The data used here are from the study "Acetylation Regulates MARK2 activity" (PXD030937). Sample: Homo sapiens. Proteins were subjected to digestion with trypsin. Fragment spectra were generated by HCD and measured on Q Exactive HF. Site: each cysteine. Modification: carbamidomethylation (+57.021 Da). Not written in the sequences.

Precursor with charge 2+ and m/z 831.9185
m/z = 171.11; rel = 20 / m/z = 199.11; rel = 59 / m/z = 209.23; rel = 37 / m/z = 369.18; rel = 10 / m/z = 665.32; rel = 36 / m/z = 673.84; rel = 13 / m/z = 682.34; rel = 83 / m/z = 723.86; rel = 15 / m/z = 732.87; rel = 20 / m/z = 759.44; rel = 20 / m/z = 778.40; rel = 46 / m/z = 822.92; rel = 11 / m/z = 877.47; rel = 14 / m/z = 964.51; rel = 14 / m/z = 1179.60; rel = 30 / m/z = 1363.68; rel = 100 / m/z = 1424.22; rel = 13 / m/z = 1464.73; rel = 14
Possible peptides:
1. TPTPSTNSVLSTSTNR [probable, 90%]
Mods: none
Matched intensity: 86%
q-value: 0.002
Protein match: Serine/threonine-protein kinase MARK2 (MARK2, Q7KZI7)
Position in protein: 467-482
Taxon: Homo sapiens
Cleavage: one end was not made by the enzyme
Ion assignments: 171.11: a2+, 199.11: b2+, 665.32: y6+, 673.84: y13-NH3++, 682.34: y13++, 723.86: y14-H2O++, 732.87: y14++, 778.40: y7+, 822.92: p-H2O++, 877.47: y8+, 964.51: y9+, 1179.60: y11+, 1363.68: y13+, 1464.73: y14+